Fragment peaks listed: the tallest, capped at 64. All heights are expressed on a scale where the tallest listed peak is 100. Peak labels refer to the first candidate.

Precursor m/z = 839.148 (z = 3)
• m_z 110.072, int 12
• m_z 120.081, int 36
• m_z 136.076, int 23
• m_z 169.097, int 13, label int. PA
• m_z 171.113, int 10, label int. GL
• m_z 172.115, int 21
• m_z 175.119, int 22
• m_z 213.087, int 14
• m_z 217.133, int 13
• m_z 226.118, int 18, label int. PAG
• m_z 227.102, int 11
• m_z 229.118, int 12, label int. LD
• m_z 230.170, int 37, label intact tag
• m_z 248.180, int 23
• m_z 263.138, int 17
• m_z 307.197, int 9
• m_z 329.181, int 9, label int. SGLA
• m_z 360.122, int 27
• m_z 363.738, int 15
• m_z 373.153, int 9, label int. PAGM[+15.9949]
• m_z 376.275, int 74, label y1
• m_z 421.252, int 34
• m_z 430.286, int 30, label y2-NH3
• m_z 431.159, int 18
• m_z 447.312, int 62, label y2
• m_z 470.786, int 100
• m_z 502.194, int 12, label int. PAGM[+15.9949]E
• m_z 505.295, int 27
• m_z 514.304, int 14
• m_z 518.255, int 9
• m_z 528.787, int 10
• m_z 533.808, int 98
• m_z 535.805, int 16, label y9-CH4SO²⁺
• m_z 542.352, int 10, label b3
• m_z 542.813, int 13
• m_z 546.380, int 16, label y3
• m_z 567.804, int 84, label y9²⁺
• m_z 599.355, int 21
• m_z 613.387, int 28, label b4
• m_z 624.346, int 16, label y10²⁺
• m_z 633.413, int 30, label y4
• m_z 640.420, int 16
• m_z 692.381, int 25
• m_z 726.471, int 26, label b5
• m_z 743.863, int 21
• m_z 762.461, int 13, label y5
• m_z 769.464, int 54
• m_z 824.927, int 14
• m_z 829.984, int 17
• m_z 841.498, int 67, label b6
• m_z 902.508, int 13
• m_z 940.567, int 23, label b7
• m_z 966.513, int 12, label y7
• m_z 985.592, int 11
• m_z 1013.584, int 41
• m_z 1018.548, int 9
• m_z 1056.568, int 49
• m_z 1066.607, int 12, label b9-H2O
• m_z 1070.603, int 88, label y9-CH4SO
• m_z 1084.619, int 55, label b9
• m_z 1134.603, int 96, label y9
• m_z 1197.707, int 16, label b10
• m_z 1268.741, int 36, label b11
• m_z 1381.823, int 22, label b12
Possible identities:
1. [+229.1629]-AQLALDVSGLALPAGM[+15.9949]ESVAK[+229.1629] 0.99
Chemical formula: C105[13C]8H193N25[15N]2O34S | Calculated monoisotopic mass: 2514.4133 Da | Explained intensity: 53% | Bonds covered: 15 of 20 | Order taken from the database: A1-L3, S8-G9, P13-A14, G15-M16

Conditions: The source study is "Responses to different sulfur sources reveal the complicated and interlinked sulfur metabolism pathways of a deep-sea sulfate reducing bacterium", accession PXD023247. This one is from Oceanidesulfovibrio marinus. Sample details: run type: fraction series; strain: CS1; material: cells. Digestion was done with trypsin. Recorded with HCD fragmentation (instrument: Q Exactive Plus).